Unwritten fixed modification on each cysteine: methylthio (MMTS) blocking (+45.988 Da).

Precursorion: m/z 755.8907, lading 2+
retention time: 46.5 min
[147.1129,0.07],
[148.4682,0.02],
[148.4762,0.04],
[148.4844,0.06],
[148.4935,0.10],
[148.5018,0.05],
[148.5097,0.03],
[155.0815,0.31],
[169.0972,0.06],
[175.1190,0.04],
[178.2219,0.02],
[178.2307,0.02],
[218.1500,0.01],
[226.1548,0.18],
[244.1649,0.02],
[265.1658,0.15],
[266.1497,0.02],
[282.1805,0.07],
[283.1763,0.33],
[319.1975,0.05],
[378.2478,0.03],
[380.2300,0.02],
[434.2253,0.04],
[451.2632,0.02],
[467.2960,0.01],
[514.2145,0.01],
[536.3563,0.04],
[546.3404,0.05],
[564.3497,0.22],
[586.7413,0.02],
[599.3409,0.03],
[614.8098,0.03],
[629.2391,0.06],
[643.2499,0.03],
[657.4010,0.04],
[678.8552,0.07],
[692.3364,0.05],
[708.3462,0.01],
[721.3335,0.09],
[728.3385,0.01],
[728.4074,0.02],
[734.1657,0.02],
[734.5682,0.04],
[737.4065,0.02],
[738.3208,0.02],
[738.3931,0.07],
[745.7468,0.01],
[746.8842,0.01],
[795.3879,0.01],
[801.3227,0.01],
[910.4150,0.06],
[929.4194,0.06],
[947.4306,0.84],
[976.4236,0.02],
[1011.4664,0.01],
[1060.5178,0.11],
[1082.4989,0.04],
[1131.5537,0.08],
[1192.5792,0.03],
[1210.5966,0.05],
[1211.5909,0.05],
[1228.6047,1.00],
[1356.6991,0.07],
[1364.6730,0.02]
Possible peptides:
- GPKPALPEGTEDTAK (confidence 99%)
Molecular formula: C65H107N17O24 | Theoretical neutral mass: 1509.7675 Da | Precursor mass error: -0.4 ppm | Bond coverage: 10 of 14 | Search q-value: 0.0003 | Species: Mus musculus | Neutral mass: 1509.767 Da | Order not shown by the fragments: G1-P2, P7-E8, G9-E11
Interpreted peaks:
- y1, 147.1129
- b2, 155.0815
- int. PA, 169.0972
- y2, 218.1500
- int. PK, 226.1548
- b3-H2O, 265.1658
- b3-NH3, 266.1497
- int. PAL, 282.1805
- b3, 283.1763
- y3, 319.1975
- b4, 380.2300
- y4, 434.2253
- b5, 451.2632
- int. PEGTE, 514.2145
- a6, 536.3563
- b6-H2O, 546.3404
- b6, 564.3497
- y12^2+, 614.8098
- int. PEGTED, 629.2391
- y13^2+, 678.8552
- y7, 721.3335
- p-H2O^2+, 746.8842
- y9-H2O, 929.4194
- y9, 947.4306
- y10, 1060.5178
- y11, 1131.5537
- b12, 1192.5792
- y12-H2O, 1210.5966
- y12-H2O isotope, 1211.5909
- y12, 1228.6047
- y13, 1356.6991
- b14, 1364.6730

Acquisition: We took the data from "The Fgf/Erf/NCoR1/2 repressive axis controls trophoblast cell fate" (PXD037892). The sample under study is from Mus musculus. Recorded for this sample: strain: TSGFP trophoblast stem cell line; material: trophoblast stem cells; genotype: Tbl1x-3xFlag overexpression; treatment: PD0325901; dose: 3 µM; extract: anti-FLAG co-immunoprecipitation of nuclear extract, on-bead digest; method: Orbitrap Fusion Lumos. The proteins underwent trypsin digestion. The peptide ions were fragmented by HCD.